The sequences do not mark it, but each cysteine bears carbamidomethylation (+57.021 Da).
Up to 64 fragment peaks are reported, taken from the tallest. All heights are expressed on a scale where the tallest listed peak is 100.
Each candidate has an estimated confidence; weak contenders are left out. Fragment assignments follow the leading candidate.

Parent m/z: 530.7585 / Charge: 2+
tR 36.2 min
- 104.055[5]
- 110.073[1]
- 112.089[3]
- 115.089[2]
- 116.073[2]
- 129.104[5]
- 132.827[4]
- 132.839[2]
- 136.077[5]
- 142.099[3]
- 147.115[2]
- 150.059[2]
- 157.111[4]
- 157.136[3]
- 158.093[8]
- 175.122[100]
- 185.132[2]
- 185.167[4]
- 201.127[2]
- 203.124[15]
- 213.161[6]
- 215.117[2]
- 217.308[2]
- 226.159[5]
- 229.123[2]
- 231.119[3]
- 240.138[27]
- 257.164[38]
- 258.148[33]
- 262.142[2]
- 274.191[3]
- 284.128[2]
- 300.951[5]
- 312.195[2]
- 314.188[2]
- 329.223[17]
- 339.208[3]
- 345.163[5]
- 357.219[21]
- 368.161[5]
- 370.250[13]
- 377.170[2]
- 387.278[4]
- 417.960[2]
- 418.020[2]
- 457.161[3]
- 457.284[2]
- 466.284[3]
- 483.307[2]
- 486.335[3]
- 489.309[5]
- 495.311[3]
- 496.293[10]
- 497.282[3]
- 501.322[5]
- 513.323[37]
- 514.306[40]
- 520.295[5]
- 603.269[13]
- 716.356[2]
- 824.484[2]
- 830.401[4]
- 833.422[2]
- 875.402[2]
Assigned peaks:
203.124 a2
603.269 y5
104.055 immonium M
129.104 y1-H2O
345.163 b3
830.401 y7
231.119 b2
716.356 y6
147.115 y1
262.142 y2
377.170 y3
Peptide call: MVNLPEDDK
P(correct): 90%
Chemical formula: C44H73N11O17S
Precursor error: +11.1 ppm
Cleavages seen: 6 of 8
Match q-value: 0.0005
Protein's organism: Brochothrix thermosphacta
Observed mass: 1059.502 Da

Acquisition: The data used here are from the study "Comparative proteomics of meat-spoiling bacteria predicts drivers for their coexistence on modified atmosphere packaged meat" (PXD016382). Conditions of this sample: material: bacterial cells; medium: meat simulation medium; time: exponential growth phase. Digestion was done with trypsin. MS2 spectra: HCD, acquired on Q Exactive HF-X.